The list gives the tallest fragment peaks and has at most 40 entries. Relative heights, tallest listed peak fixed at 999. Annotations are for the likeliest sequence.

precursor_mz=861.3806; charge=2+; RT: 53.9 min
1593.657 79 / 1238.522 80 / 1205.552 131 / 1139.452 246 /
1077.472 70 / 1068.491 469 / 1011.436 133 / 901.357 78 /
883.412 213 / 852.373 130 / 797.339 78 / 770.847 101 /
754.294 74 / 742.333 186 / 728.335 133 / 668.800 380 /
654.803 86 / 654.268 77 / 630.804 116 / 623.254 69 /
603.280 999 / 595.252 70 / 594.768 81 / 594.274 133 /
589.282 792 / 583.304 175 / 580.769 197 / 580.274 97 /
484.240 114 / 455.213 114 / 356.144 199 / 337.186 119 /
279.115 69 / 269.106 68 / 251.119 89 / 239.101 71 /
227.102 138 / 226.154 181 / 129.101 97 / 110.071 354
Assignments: y2 +GY (239.101); y5 +HMF (654.268); y11 (1139.452); y12 +V (1238.522); y15 +PEE (1593.657); y15^2 (797.339); b2 +KP (226.154); b4 +EE (484.240); b5 +V (583.304); b9 (883.412); b11 +QG (1068.491); b12 +H (1205.552); b12^2 (603.280); b13^2 +M (668.800); b14^2 +F (742.333); b15^2 +G (770.847); b3-H2O (337.186); b12-H2O^2 (594.274); b12-NH3^2 (594.768); prec-H2O^2 (852.373); int. PE (227.102); int. MF-CO (251.119); int. HM (269.106); int. MF (279.115); int. PEE (356.144); int. PEEV (455.213); Imm-H (110.071)
Proposed peptides:
  KPEEVGAGDQGHMFGY [99%]
Elemental formula: C75H108N20O25S
Precursor mass error: -2.8 ppm
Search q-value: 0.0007
Protein match: S-adenosylmethionine synthase 4 (METK4, Q9LUT2)
Species: Arabidopsis thaliana
Neutral mass: 1720.747 Da

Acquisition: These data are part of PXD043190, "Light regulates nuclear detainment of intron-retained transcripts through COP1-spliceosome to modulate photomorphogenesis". The biological source of the sample is Arabidopsis thaliana. Recorded for this sample: genotype: DCS2 overexpression (YFP tag); treatment: immunoprecipitation bait DCS2 (YFP tag). Protease for the digest: trypsin. Data were collected with HCD fragmentation on Orbitrap Fusion.